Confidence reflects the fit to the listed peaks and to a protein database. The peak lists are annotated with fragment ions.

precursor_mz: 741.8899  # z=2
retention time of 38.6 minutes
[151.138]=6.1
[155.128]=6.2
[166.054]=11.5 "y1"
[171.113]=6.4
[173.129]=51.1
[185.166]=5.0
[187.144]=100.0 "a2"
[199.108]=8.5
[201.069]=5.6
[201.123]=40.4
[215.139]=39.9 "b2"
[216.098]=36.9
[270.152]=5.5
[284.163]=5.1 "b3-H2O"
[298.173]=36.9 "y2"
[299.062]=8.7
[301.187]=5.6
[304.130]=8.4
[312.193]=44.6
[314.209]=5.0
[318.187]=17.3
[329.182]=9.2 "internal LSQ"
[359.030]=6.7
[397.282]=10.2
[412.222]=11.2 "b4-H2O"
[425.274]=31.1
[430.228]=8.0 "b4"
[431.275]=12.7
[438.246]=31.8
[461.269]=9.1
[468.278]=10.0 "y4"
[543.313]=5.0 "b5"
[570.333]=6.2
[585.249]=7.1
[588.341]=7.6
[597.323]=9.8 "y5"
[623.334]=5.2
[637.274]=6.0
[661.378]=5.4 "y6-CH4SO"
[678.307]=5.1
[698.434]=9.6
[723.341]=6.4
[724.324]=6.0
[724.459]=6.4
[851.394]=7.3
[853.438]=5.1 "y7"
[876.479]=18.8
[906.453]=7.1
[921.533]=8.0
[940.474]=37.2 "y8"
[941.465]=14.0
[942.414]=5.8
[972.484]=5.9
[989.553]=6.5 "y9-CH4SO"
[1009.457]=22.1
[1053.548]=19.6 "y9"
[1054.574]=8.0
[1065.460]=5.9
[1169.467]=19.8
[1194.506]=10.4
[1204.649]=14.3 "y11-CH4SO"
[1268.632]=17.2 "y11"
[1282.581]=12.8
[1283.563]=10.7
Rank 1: TLSQLSQQEGIK(+4)M(ox)
How sure: secure, 99%
Modified residues: a SILAC label on K12 and oxidation on M13; Chemical formula: C61H103[2H]4N17O23S; Precursor mass error: -3.0 ppm; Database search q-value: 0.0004; Species: Homo sapiens; Neutral mass: 1481.765 Da; Order not fixed by the main ion series: T1-L2, S3-Q4, G10-I11

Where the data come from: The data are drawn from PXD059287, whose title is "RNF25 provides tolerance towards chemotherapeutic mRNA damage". The sample analysed here came from Homo sapiens. Sample conditions: strain: HAP1; material: cells; dose: 5 µM; time: 4 hours; extract: diGly (ubiquitin remnant) peptide enrichment. Digestion: trypsin. Which instrument and fragmentation? Q Exactive Plus and HCD.